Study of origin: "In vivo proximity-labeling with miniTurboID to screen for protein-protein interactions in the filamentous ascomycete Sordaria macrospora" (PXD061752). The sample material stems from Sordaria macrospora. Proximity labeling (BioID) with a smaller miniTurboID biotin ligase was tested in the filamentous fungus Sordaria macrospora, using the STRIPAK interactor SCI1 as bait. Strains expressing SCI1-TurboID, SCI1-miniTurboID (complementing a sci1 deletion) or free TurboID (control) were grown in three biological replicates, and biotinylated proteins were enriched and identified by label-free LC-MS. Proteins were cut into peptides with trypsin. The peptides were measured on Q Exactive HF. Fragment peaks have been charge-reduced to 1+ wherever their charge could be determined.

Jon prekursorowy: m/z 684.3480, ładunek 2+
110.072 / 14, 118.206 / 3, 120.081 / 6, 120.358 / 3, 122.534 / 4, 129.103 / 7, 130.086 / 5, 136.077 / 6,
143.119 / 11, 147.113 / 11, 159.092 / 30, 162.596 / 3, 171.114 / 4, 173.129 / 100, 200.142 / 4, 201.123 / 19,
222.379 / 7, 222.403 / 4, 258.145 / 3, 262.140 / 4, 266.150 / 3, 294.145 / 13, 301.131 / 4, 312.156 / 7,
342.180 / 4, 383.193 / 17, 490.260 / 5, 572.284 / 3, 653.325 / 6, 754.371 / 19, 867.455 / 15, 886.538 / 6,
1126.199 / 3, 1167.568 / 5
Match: SLGGWLTYGGTQK (almost certain, 99%)
Modified residues: none | Calculated monoisotopic mass: 1366.6881 Da | Precursor mass error: -4.9 ppm | Explained intensity: 70% | Bonds covered: 7 of 12 | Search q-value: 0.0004 | Protein: NADP-dependent oxidoreductase domain-containing protein (SMACR_00541, A0A8S8ZX50) | Position in protein: 82-94 | Species: Sordaria macrospora | Neutral mass: 1366.681 Da
Peak identities: y1-H2O at 129.103 | y1-NH3 at 130.086 | Y immonium at 136.077 | internal LG-CO at 143.119 | y1 at 147.113 | W immonium at 159.092 | internal LG at 171.114 | a2 at 173.129 | b2 at 201.123 | b3 at 258.145 | internal GGW at 301.131 | y5 at 490.260 | y6 at 653.325 | y7 at 754.371 | y8 at 867.455 | y11 at 1167.568